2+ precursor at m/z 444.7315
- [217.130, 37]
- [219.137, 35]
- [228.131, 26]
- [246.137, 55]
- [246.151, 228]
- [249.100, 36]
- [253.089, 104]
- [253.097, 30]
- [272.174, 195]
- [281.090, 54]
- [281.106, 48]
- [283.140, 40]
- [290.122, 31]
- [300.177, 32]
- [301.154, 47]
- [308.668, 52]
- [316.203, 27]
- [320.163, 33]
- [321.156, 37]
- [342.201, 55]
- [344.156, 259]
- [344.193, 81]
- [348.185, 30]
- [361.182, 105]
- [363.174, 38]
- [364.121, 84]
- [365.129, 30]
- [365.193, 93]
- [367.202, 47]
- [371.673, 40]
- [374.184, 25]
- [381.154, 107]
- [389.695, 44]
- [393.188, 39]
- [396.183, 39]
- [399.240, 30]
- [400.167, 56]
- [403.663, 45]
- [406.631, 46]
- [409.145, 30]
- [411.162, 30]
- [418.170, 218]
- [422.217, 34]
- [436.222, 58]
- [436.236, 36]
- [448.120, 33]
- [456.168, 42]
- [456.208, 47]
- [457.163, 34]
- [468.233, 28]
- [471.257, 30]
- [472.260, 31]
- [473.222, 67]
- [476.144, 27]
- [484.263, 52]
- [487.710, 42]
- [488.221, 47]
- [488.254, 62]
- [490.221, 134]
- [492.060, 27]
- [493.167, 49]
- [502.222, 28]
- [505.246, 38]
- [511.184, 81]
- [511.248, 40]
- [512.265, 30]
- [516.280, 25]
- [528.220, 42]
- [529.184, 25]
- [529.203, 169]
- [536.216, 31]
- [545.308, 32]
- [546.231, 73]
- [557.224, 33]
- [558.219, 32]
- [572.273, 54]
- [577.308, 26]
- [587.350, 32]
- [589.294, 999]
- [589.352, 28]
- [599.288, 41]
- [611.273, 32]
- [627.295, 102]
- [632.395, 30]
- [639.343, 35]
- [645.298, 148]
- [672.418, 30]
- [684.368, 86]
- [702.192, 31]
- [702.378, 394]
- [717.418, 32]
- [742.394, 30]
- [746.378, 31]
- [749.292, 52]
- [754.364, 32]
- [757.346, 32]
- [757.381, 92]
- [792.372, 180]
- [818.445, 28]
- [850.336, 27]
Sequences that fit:
  WIVEDAR, probability 95%
Cleavages seen: 4 of 6 | Stretches of unproven order: D5-R7
Assignments: 272.174: a2, 342.201: internal IVE, 344.156: y3-NH3, 361.182: y3, 399.240: b3, 436.222: parent-NH3²⁺, 490.221: y4, 572.273: y5-NH3, 589.294: y5, 684.368: y6-H2O, 702.378: y6

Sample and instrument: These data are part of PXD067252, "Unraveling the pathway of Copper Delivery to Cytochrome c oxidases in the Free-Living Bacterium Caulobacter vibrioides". The biological source of the sample is Caulobacter vibrioides NA1000. Sample conditions: strain: NA1000; material: whole cells. Proteolysis: trypsin. The data come from timsTOF Pro.